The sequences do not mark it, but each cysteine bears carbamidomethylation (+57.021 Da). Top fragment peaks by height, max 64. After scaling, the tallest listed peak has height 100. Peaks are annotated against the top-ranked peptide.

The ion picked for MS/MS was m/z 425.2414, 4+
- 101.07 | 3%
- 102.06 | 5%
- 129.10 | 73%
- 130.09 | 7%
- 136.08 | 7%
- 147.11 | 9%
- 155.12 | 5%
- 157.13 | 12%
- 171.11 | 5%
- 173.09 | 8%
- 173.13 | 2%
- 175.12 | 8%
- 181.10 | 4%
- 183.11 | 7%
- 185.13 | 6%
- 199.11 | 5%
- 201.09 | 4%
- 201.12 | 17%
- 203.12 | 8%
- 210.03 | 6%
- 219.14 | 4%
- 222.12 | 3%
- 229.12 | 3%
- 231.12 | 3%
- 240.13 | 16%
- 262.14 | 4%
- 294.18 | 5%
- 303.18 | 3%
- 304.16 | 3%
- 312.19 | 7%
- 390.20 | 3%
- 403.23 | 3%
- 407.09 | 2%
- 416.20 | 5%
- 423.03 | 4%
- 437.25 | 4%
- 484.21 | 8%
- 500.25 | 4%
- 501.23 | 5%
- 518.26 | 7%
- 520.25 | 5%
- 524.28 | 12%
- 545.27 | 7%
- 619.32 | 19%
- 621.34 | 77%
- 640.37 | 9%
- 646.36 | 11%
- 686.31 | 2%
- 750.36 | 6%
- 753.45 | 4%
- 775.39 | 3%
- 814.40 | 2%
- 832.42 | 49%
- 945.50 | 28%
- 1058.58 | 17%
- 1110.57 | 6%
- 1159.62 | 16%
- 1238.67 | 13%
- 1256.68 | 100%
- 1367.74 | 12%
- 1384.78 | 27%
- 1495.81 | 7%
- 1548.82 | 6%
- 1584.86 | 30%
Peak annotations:
| m/z | ion |
|---|---|
| 101.07 | Q immonium |
| 102.06 | E immonium |
| 129.10 | y1-18 |
| 130.09 | y1-17 |
| 147.11 | y1 |
| 157.13 | a2 |
| 171.11 | internal-LG |
| 173.09 | internal-AE-28 |
| 181.10 | internal-PT-18 |
| 185.13 | b2 |
| 199.11 | internal-PT |
| 201.09 | internal-AE |
| 262.14 | y2 |
| 294.18 | internal-PTL-18 |
| 312.19 | internal-PTL |
| 390.20 | y3 |
| 500.25 | y4-18 |
| 501.23 | y4-17 |
| 518.26 | y4 |
| 640.37 | b6 |
| 646.36 | y5 |
| 753.45 | b7 |
| 775.39 | y6 |
| 814.40 | y7-18 |
| 832.42 | y7 |
| 945.50 | y8 |
| 1058.58 | y9 |
| 1159.62 | y10 |
| 1238.67 | y11-18 |
| 1256.68 | y11 |
| 1367.74 | y12-17 |
| 1384.78 | y12 |
| 1495.81 | y13-18 |
| 1584.86 | y14 |
Hits:
1. LAEKPTLLGEKQQDK (firm, 99%)
Mods: none | Calculated mass: 1696.9359 Da | Intensity explained: 66% | Bonds covered: 14 of 14 | Organism: Acanthamoeba castellanii | Stretches of unproven order: none

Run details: The sample is from Acanthamoeba castellanii str. Neff. Recorded for this sample: strain: Neff; material: purified mature cyst walls. For digestion, trypsin was used.